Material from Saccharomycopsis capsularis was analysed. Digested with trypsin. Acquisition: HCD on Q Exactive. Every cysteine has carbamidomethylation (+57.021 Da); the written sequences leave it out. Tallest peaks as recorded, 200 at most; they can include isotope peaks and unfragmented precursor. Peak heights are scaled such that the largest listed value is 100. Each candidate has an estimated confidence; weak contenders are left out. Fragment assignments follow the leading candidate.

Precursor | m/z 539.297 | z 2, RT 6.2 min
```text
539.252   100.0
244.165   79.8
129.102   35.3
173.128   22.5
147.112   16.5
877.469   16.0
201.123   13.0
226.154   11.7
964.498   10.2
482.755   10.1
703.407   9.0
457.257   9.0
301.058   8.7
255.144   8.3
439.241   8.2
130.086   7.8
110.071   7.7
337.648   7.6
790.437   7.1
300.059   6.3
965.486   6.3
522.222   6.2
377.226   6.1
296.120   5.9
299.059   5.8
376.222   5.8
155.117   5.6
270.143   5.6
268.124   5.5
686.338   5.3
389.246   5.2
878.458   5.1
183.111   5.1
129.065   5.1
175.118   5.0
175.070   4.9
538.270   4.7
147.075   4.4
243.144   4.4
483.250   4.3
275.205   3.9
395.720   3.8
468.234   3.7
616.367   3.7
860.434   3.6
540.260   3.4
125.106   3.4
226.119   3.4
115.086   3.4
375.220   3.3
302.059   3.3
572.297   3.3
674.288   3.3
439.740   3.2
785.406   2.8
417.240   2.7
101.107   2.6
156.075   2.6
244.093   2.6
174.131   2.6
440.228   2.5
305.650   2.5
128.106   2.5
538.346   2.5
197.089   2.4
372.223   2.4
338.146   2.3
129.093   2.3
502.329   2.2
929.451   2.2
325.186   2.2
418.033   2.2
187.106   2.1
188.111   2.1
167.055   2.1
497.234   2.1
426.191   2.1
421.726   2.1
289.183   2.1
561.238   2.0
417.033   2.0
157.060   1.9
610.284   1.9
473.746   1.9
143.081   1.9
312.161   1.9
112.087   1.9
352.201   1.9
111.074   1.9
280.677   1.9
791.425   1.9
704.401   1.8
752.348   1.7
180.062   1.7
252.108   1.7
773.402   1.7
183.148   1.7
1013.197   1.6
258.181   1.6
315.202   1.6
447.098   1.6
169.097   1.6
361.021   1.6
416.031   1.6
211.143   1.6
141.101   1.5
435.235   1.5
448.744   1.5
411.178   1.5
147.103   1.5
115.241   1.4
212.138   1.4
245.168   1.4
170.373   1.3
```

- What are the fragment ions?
  - 147.112: y1
- 275.205: y2
- 389.246: y3
- 502.329: y4
- 616.367: y5
- 703.407: y6
- 352.201: y6++
- 790.437: y7
- 395.720: y7++
- 877.469: y8
- 439.241: y8++
- 964.498: y9
- 482.755: y9++
- 201.123: b2
- 129.102: y1-H2O
- 130.086: y1-NH3
- 258.181: y2-NH3
- 372.223: y3-NH3
- 773.402: y7-NH3
- 860.434: y8-NH3
- 473.746: y9-H2O++
- 183.111: b2-H2O
- 270.143: b3-H2O
- 173.128: a2
- 101.107: K immonium
- 174.131: a2 iso1
- 439.740: y8++ iso1

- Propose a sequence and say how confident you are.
  LSSSSNLNKK - 0.99

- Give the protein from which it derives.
  Eukaryotic translation initiation factor 3 subunit D (DASC09_011560, A0AAV5QGI7, Saccharomycopsis crataegensis), residues 236 to 245.

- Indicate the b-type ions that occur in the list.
  b2.

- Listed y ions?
  y1, y2, y3, y4, y5, y6, y7, y8 and y9.